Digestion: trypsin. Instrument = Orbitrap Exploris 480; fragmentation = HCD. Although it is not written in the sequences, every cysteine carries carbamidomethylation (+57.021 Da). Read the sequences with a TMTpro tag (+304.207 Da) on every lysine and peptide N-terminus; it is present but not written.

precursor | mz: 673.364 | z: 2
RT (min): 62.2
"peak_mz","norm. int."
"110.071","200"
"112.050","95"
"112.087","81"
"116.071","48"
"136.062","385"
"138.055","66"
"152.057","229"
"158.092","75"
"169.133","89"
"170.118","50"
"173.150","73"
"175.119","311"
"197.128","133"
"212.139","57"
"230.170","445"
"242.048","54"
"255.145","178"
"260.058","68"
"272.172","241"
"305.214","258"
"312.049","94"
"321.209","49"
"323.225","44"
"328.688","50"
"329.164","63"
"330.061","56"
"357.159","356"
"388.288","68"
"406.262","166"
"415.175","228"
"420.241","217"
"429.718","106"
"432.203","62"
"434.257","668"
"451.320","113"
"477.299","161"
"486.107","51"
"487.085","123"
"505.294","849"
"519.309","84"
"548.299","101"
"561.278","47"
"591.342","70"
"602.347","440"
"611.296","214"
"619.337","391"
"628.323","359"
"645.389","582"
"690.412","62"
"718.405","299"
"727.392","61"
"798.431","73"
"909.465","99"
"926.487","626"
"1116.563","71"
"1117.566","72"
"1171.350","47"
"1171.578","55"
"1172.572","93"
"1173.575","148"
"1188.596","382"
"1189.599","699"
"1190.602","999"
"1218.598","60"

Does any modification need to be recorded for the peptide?
None.

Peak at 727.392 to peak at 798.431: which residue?
They sit 71.039 apart, and that matches alanine (A) (residue mass 71.037).

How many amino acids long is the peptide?
Its length is 9 residues.

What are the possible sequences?
DQAVPVCPR [99%]

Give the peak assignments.
y1 175.12, y2 272.17, y3 432.20, y5 628.32, y6 727.39, y7 798.43, y8 926.49, b1 420.24, b2 548.30, b3 619.34, b4 718.41, y1-NH3 158.09, y2-NH3 255.15, y3-NH3 415.18, y5-NH3 611.30, y8-NH3 909.47, a3 591.34, a4 690.41, int(PVC) 357.16, imm R-NH3 112.09, tag ion 305.21

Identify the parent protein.
Isoform 4 of MAP7 domain-containing protein 1 (MAP7D1, Q3KQU3-4), residues 323 to 331.

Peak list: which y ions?
y1, y2, y3, y5, y6, y7 and y8.

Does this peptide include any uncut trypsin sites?
None present.

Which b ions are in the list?
b1, b2, b3 and b4.